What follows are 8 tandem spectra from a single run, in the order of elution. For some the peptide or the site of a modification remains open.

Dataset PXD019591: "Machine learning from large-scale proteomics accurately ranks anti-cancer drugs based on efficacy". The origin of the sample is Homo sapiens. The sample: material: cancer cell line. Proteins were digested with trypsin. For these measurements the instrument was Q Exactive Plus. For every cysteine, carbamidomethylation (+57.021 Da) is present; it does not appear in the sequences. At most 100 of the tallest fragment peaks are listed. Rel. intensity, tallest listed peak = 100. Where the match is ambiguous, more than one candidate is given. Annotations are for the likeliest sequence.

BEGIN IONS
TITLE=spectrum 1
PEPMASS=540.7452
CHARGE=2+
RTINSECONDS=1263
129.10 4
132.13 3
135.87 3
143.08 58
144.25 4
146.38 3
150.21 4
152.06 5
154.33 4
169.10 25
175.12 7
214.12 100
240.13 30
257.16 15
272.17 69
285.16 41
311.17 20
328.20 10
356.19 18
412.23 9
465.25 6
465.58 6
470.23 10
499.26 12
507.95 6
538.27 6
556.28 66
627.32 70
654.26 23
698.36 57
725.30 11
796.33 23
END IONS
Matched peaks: {"y1 +R": 175.12, "y2 +P": 272.17, "y6": 654.26, "y7 +A": 725.30, "y8 +A": 796.33, "b2 +AA": 143.08, "b3 +A": 214.12, "b4 +A": 285.16, "b5 +A": 356.19, "y4-H3PO4": 412.23, "y5-H3PO4": 499.26, "y6-H3PO4": 556.28, "y7-H3PO4": 627.32, "y8-H3PO4": 698.36, "a4": 257.16, "a5": 328.20}
Matches:
- AAAAAAGSGT[+79.9663]PR, good, 90%
- AAAAAAGS[+79.9663]GTPR, speculative, 5%
The doubt is over which residue is modified.
Observed mass: 1079.476 Da

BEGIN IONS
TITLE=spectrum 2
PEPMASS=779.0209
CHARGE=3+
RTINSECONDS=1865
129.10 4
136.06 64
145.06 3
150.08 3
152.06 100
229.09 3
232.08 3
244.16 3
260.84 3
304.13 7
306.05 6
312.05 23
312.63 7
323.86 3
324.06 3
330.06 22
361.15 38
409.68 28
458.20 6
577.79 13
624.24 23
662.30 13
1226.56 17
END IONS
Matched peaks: {"y11": 1226.56, "y12++ +P": 662.30, "b6": 624.24, "y1-H2O": 129.10}
Matches:
- GPDCPPPPPPPPPNNNNNNNSK, tentative, 60%
Observed mass: 2334.041 Da

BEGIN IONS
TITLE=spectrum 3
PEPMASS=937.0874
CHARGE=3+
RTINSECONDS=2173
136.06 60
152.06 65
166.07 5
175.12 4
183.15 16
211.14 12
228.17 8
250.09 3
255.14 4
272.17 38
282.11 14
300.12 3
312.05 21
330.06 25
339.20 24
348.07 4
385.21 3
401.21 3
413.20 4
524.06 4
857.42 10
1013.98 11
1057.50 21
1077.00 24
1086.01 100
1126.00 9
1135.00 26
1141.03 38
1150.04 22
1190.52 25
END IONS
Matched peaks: {"y1 +R": 175.12, "y2 +P": 272.17, "y3 +E": 401.21, "y21++": 1135.00, "b3 +DSP": 300.12, "b4 +L": 413.20, "y2-NH3": 255.14, "y16-H3PO4++": 857.42, "y19-H3PO4++": 1013.98, "y20-H3PO4++": 1057.50, "y21-H3PO4++": 1086.01, "y21-H2O++": 1126.00, "y22-H3PO4++": 1150.04, "y22-NH3++": 1190.52, "b3-H2O": 282.11, "a4": 385.21, "internal PL-CO": 183.15, "internal PL": 211.14, "internal PLQ": 339.20}
Matches:
- DSPLQGSGQQNSQAGQRNSTS[+79.9663]SIEPR, speculative, 25%
- DSPLQGSGQQNSQAGQRNSTSS[+79.9663]IEPR, speculative, 20%
- DSPLQGSGQQNSQAGQRNS[+79.9663]TSSIEPR, speculative, 15%
- DSPLQGSGQQNS[+79.9663]QAGQRNSTSSIEPR, speculative, 15%
The doubt is over which residue is modified.
Observed mass: 2808.240 Da

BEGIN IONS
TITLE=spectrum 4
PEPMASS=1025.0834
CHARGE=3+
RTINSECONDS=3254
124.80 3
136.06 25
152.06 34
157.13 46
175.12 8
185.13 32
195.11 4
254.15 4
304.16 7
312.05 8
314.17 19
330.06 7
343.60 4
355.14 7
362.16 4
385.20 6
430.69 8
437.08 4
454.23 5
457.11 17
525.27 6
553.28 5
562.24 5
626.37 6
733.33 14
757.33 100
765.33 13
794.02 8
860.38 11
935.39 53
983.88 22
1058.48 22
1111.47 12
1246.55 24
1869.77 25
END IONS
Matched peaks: {"y1 +R": 175.12, "y2 +E": 304.16, "y4 +EE": 562.24, "b2 +AL": 185.13, "b3 +E": 314.17, "b4 +A": 385.20, "b11++": 553.28, "b6-H2O": 525.27, "a2": 157.13}
Matches:
- ALEAASLSQHPPSLCIS[+79.9663]DS[+79.9663]EEEEEER, speculative, 30%
- ALEAASLSQHPPS[+79.9663]LCISDS[+79.9663]EEEEEER, speculative, 10%
- ALEAASLSQHPPS[+79.9663]LCIS[+79.9663]DSEEEEEER, speculative, 10%
- ALEAAS[+79.9663]LSQHPPSLCISDS[+79.9663]EEEEEER, speculative, 10%
The doubt is over which residue is modified.
Observed mass: 3072.228 Da

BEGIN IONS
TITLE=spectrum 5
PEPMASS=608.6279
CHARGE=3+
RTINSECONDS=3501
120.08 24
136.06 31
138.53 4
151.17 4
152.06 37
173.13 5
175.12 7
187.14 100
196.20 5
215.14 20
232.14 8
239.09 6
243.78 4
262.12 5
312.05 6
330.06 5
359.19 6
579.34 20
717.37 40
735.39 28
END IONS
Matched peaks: {"y1 +R": 175.12, "y2 +G": 232.14, "y5 +PHL": 579.34, "b2 +TL": 215.14, "y7-H3PO4": 735.39, "a2": 187.14, "internal FN": 262.12, "immonium F": 120.08}
Matches:
- TLSDFNSLISS[+79.9663]PHLGR, fair, 70%
- TLSDFNSLIS[+79.9663]SPHLGR, speculative, 20%
The doubt is over which residue is modified.
Observed mass: 1822.862 Da

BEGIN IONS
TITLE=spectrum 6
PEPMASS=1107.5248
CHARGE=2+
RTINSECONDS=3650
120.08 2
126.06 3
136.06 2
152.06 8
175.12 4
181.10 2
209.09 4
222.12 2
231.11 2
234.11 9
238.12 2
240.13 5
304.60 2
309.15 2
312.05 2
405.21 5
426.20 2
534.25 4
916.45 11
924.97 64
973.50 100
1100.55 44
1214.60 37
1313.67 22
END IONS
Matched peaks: {"y1 +R": 175.12, "y3 +TE": 405.21, "y4 +E": 534.25, "y9": 1100.55, "y10 +N": 1214.60, "y11 +V": 1313.67, "y16++": 924.97, "y17++ +P": 973.50, "y16-NH3++": 916.45, "internal PPN": 309.15}
Matches:
- ST[+79.9663]PPPNNLVNPVQELETER, tentative, 50%
- S[+79.9663]TPPPNNLVNPVQELETER, tentative, 40%
The doubt is over which residue is modified.
Observed mass: 2213.035 Da

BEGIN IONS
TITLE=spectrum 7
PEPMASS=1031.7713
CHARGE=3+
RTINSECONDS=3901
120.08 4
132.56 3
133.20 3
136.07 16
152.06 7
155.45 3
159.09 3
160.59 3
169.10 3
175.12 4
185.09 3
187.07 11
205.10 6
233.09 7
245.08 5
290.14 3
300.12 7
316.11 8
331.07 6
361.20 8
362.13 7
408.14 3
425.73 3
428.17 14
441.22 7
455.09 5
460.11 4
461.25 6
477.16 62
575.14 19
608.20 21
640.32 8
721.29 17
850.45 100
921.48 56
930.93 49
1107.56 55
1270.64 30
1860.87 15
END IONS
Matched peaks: {"y1 +R": 175.12, "y3 +HE": 441.22, "y5 +AQ": 640.32, "y7 +PL": 850.45, "y7++": 425.73, "y8 +A": 921.48, "y8++": 461.25, "y9 +W": 1107.56, "y10 +Y": 1270.64, "y15": 1860.87, "y15++": 930.93, "b2 +S[+79.9663]Y": 331.07, "b3 +E": 460.11, "b4 +D": 575.14, "b2-H3PO4": 233.09, "b3-H3PO4": 362.13, "b4-H3PO4": 477.16, "b5-H3PO4": 608.20, "b6-H3PO4": 721.29, "internal AP": 169.10, "internal PS": 185.09, "internal GE": 187.07, "internal ED": 245.08, "internal PSD": 300.12, "internal GEE": 316.11, "internal YED": 408.14, "internal PSDQ": 428.17, "immonium W": 159.09}
Matches:
- S[+79.9663]YEDMIGEEVPSDQYYWAPLAQHER, firm, 99%
Observed mass: 3092.292 Da

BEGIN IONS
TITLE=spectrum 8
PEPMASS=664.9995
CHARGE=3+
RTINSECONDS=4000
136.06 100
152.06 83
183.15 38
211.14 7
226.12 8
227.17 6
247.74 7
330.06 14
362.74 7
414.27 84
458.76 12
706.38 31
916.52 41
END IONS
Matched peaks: {"y4": 414.27, "y6 +YE": 706.38, "y8 +PI": 916.52, "y8++": 458.76}
Matches:
- INAWNS[+79.9663]PTLPIYEPGLK, tentative, 55%
- INAWNSPT[+79.9663]LPIYEPGLK, speculative, 5%
The doubt is over which residue is modified.
Observed mass: 1991.977 Da